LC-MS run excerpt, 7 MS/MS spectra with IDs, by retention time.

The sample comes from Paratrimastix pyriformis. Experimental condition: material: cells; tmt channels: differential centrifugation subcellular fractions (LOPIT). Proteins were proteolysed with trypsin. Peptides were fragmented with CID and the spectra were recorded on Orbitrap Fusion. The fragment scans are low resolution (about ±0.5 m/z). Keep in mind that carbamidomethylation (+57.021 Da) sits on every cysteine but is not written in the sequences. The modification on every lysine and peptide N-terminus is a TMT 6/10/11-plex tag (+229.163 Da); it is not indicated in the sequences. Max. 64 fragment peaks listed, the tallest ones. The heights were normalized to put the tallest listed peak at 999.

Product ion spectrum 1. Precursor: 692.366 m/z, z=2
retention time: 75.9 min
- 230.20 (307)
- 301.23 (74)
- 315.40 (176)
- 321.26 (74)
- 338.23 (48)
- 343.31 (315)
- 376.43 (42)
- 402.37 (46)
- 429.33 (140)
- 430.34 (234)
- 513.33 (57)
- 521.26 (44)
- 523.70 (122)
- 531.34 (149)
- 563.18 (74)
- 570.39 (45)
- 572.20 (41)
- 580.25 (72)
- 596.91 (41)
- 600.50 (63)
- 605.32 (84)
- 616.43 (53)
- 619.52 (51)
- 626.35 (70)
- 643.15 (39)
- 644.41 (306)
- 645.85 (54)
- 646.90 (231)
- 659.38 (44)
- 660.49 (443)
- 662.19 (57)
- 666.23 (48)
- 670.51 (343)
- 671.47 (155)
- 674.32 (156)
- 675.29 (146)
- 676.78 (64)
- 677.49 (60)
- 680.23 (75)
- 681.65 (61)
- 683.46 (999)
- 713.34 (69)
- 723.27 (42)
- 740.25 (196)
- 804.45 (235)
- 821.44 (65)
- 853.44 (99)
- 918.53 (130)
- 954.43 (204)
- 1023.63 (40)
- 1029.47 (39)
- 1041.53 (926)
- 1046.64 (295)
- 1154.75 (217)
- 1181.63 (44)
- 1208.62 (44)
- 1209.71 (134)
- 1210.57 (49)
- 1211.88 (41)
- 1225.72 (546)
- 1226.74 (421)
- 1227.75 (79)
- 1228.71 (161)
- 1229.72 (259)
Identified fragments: 338.23 y2; 580.25 y4; 740.25 y5; 853.44 y6; 954.43 y7; 1041.53 y8; 521.26 y8^2; 343.31 b1; 430.34 b2; 531.34 b3; 644.41 b4; 804.45 b5; 918.53 b6; 1046.64 b7; 1209.71 b8; 321.26 y2-17; 723.27 y5-17; 1023.63 y8-18; 513.33 b3-18; 626.35 b4-18; 1029.47 b7-17; 315.40 a1; 402.37 a2; 616.43 a4; 1181.63 a8; 683.46 prec-18^2; 1210.57 b8 13C
Proposed peptide: LSTLCNQYR
Posterior probability: 0.99

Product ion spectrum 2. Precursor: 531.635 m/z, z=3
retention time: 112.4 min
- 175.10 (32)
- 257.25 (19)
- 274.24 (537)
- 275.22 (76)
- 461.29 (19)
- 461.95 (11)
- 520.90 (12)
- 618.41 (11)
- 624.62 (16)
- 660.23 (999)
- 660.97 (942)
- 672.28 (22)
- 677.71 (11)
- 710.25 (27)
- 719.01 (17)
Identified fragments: 175.10 y1; 274.24 y2; 672.28 y5; 660.23 b8^2; 710.25 b9^2
Proposed peptide: QFLFRPWDVR
Posterior probability: 0.90

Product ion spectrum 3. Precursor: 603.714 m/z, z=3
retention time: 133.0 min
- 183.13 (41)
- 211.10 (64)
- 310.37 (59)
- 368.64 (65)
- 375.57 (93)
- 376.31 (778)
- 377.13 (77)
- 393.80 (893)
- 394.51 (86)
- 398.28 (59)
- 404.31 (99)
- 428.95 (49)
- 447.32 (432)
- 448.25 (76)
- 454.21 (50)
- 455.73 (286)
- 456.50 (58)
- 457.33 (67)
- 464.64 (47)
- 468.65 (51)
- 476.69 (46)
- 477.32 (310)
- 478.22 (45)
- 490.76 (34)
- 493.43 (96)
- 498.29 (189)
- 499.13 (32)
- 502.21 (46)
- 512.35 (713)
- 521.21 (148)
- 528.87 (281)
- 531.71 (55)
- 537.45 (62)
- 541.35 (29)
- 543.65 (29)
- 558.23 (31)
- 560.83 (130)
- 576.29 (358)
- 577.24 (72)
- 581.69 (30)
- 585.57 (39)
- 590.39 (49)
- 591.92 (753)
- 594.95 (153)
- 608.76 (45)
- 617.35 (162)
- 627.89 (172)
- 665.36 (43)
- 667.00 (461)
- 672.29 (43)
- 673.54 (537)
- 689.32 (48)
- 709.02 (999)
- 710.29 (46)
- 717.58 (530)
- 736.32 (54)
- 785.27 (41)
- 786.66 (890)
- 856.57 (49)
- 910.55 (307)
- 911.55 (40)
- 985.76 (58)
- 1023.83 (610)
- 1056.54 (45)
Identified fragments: 376.31 y1; 477.32 y2; 576.29 y3; 786.66 y5; 393.80 y5^2; 457.33 b3; 398.28 b6^2; 910.55 b7; 455.73 b7^2; 1023.83 b8; 512.35 b8^2; 560.83 b9^2; 617.35 b10^2; 667.00 b11^2; 717.58 b12^2; 377.13 y1 13C; 478.22 y2 13C; 577.24 y3 13C; 911.55 b7 13C
Proposed peptide: GGLPLQDIPIVTK
Posterior probability: 0.99

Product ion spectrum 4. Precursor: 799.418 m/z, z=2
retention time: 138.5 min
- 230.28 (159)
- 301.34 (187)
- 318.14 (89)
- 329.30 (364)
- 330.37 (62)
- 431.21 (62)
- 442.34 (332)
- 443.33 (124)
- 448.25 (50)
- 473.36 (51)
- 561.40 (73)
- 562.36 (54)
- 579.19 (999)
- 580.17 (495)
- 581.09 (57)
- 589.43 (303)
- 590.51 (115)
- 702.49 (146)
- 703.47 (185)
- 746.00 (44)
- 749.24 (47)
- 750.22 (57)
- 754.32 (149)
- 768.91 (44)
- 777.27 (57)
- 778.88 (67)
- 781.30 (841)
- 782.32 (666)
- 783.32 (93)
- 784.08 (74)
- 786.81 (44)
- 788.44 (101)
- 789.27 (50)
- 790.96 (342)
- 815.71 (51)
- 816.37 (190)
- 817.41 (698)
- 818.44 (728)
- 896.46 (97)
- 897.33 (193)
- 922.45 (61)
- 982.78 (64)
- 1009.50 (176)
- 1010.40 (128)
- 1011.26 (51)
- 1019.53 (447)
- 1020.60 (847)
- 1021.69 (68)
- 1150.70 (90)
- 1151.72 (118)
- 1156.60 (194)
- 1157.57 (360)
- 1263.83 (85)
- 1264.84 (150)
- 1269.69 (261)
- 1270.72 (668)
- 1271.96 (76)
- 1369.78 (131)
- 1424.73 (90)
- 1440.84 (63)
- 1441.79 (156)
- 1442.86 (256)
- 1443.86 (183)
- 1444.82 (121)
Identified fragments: 448.25 y3; 579.19 y4; 781.30 y6; 896.46 y7; 1009.50 y8; 1156.60 y9; 1269.69 y10; 329.30 b1; 442.34 b2; 589.43 b3; 702.49 b4; 817.41 b5; 1019.53 b7; 1150.70 b8; 1263.83 b9; 318.14 y2-17; 431.21 y3-17; 301.34 a1; 443.33 b2 13C; 580.17 y4 13C; 590.51 b3 13C; 1010.40 y8 13C
Proposed peptide: VLFLDSDMLCR
Posterior probability: 0.99

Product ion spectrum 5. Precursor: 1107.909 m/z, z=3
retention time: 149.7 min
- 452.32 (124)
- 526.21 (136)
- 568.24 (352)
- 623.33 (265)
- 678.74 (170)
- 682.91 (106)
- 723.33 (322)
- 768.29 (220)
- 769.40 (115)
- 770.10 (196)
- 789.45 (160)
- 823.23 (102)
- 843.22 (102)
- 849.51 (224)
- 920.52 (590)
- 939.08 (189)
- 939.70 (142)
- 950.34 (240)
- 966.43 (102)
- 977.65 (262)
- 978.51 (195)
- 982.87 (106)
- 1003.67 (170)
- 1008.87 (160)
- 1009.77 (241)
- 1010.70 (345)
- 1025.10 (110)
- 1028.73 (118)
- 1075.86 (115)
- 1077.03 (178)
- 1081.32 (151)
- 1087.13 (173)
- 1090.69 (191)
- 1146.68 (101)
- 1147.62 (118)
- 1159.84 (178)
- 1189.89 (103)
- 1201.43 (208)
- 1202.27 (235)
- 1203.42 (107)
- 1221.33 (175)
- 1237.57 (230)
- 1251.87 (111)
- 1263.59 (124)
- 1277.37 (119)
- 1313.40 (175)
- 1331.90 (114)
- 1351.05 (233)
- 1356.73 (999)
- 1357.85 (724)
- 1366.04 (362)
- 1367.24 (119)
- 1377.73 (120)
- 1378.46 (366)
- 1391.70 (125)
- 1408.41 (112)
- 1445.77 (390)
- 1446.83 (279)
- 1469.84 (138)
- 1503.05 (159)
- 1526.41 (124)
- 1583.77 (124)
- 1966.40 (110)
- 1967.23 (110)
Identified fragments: 568.24 y5; 768.29 y7; 1009.77 y9; 1146.68 y10; 1356.73 y12; 1469.84 y13; 1237.57 y22^2; 623.33 b3; 849.51 b5; 920.52 b6; 977.65 b7; 1331.90 b10; 1445.77 b11; 723.33 b11^2; 1221.33 b19^2; 1313.40 b21^2; 1377.73 b22^2; 939.08 y16^2 or y25^3; 769.40 y7 13C; 978.51 b7 13C; 1357.85 y12 13C; 1446.83 b11 13C
Proposed peptide: YDDLLAGPEQNPFYIPLHQLAEPAQPR
Posterior probability: 0.99

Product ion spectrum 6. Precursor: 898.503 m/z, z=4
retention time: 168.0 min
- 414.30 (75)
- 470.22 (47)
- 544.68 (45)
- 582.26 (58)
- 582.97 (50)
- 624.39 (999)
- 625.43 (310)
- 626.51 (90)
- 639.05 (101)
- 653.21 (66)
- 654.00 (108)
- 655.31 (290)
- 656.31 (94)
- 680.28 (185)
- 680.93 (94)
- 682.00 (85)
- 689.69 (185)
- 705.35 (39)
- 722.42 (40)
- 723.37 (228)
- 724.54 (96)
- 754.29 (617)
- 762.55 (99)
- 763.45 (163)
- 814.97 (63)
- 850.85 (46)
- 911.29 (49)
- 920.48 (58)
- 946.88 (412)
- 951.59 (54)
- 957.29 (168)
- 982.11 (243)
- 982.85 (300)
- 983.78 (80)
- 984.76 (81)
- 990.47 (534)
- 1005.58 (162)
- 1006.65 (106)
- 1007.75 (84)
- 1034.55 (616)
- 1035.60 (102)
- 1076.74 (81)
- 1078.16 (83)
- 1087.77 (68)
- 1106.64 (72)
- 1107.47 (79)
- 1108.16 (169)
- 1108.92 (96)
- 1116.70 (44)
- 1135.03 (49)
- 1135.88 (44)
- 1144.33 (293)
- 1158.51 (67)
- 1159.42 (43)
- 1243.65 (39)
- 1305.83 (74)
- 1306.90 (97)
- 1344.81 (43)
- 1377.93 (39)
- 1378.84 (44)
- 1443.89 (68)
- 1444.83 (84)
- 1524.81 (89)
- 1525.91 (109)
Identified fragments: 414.30 y4; 624.39 y6; 723.37 y7; 951.59 y9; 1305.83 y13; 814.97 y16^2; 1034.55 y21^2; 1107.47 y22^2; 655.31 b4; 920.48 b7; 1106.64 b9; 639.05 b11^2; 1524.81 b13; 946.88 b17^2; 982.11 b18^2; 705.35 y7-18; 1005.58 y10-17; 990.47 b8-17; 1078.16 b20-18^2; 625.43 y6 13C; 656.31 b4 13C; 724.54 y7 13C; 1006.65 y10-17 13C
Proposed peptide: EAPQPPASVGLTFPAQAAPLLPGEADLVPLPAAR
Posterior probability: 0.90

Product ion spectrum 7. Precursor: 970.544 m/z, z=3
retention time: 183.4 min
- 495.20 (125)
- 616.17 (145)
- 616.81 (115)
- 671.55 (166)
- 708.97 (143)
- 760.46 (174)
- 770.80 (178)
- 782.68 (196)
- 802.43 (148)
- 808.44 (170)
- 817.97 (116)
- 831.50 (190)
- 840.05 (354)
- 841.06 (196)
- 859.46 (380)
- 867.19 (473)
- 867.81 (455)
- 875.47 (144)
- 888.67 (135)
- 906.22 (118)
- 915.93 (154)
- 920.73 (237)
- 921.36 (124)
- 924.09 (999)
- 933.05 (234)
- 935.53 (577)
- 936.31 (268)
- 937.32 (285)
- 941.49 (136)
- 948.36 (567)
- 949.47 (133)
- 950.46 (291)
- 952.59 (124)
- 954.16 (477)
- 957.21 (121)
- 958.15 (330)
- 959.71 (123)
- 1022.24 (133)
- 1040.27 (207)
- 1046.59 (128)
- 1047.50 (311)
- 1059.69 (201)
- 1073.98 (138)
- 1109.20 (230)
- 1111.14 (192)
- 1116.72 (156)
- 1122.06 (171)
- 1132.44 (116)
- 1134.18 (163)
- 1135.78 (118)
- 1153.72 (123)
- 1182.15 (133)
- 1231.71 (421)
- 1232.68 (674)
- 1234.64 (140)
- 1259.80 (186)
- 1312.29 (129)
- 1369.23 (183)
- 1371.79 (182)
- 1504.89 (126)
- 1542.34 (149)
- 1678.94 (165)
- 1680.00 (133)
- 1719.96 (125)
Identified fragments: 760.46 y7; 831.50 y8; 888.67 y9; 959.71 y10; 1046.59 y11; 1678.94 y17; 840.05 y17^2; 671.55 b4; 802.43 b5; 1132.44 b8; 1231.71 b9; 933.05 b15^2; 1040.27 b18^2; 941.49 y10-18; 867.19 b14-18^2; 1680.00 y17 13C
Proposed peptide: ITNIMWSGVPVLPLLSAGATDGQALR
Posterior probability: 0.90